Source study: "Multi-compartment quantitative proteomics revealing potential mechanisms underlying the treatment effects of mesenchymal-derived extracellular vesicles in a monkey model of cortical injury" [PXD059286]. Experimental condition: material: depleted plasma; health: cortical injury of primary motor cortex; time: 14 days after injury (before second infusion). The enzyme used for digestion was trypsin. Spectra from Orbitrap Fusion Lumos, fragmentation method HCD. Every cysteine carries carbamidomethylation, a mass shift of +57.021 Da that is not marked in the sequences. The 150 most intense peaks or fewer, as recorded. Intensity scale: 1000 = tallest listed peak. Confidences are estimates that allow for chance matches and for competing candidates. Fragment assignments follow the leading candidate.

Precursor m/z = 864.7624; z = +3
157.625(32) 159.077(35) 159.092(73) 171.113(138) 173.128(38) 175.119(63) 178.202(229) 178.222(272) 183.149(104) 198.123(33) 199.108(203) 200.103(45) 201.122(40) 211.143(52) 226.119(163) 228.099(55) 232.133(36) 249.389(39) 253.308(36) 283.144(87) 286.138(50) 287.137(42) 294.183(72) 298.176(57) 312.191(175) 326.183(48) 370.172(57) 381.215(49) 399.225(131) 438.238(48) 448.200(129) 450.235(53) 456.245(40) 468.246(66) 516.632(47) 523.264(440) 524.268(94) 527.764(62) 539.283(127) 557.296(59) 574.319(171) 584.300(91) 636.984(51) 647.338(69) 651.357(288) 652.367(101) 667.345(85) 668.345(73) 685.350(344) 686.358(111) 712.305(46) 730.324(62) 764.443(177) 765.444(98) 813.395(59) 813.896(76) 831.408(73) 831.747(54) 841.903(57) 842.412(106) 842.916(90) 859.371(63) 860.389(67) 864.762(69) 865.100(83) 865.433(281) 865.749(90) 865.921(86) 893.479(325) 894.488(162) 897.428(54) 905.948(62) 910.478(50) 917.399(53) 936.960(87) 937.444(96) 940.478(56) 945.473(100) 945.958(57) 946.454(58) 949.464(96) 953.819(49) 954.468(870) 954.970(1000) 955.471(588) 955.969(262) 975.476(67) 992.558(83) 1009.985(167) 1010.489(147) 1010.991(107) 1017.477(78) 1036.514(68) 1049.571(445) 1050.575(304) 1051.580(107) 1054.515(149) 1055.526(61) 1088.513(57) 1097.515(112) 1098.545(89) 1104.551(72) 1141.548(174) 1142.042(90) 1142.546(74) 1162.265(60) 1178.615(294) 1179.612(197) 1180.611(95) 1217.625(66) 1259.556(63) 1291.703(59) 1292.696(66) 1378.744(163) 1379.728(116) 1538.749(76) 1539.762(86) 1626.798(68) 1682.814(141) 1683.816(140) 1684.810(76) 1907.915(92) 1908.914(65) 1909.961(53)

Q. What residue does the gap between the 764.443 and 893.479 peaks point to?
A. The spacing comes out at 129.036. That corresponds to glutamate (E), residue mass 129.043.

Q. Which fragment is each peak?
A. {"175.12": "y1", "523.26": "y5", "651.36": "y6", "326.18": "y6++", "764.44": "y7", "893.48": "y8", "992.56": "y9", "1049.57": "y10", "1178.62": "y11", "1291.70": "y12", "1378.74": "y13", "1538.75": "y14", "813.40": "y15++", "1682.81": "y16", "841.90": "y16++", "905.95": "y17++", "1907.92": "y18", "954.47": "y18++", "1097.52": "y21++", "199.11": "b2", "312.19": "b3", "399.23": "b4", "557.30": "b6", "685.35": "b7", "910.48": "b9", "1054.52": "b11", "438.24": "y8-H2O++", "897.43": "y17-NH3++", "945.47": "y18-H2O++", "945.96": "y18-NH3++", "1009.99": "y19-NH3++", "1088.51": "y21-H2O++", "294.18": "b3-H2O", "381.22": "b4-H2O", "468.25": "b5-H2O", "539.28": "b6-H2O", "667.35": "b7-H2O", "949.46": "b10-H2O", "1036.51": "b11-H2O", "171.11": "a2", "864.76": "p+++", "159.08": "int(SA)", "173.13": "int(LS-CO)", "183.15": "int(PL-CO)", "198.12": "int(QP-CO)", "200.10": "int(AQ)", "201.12": "int(LS)", "211.14": "int(PL)", "226.12": "int(QP)", "286.14": "int(EGV)", "287.14": "int(SAQ)", "298.18": "int(PLS)", "370.17": "int(PQGS)", "456.25": "int(PLSSA)", "584.30": "int(PLSSAQ)", "524.27": "y5 M+1", "668.35": "b7-H2O M+1", "686.36": "b7 M+1", "765.44": "y7 M+1", "813.90": "y15++ M+1", "842.41": "y16++ M+1", "842.92": "y16++ M+2", "865.10": "p+++ M+1", "894.49": "y8 M+1", "946.45": "y18-NH3++ M+1", "954.97": "y18++ M+1", "955.47": "y18++ M+2", "955.97": "y18++ M+3", "1010.49": "y19-NH3++ M+1", "1010.99": "y19-NH3++ M+2", "1050.58": "y10 M+1", "1051.58": "y10 M+2", "1055.53": "b11 M+1", "1179.61": "y11 M+1", "1180.61": "y11 M+2", "1292.70": "y12 M+1", "1539.76": "y14 M+1", "1683.82": "y16 M+1", "1684.81": "y16 M+2", "1908.91": "y18 M+1"}

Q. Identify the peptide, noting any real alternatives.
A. TPLSSAQPQGSCSLEGVEIKGGSFR
Confidence: 0.98

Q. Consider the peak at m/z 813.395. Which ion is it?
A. For m/z 813.395, the assignment is y15++: the last 15 residues (SCSLEGVEIKGGSFR), charge 2+.

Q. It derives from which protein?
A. Complement C2 (C2, F6YJW2), residues 528 to 552 (shared; other genes: 1).

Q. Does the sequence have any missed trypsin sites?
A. 1 left uncut: after K20.

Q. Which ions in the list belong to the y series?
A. y1, y5, y6, y7, y8, y9, y10, y11, y12, y13, y14, y15, y16, y17, y18 and y21.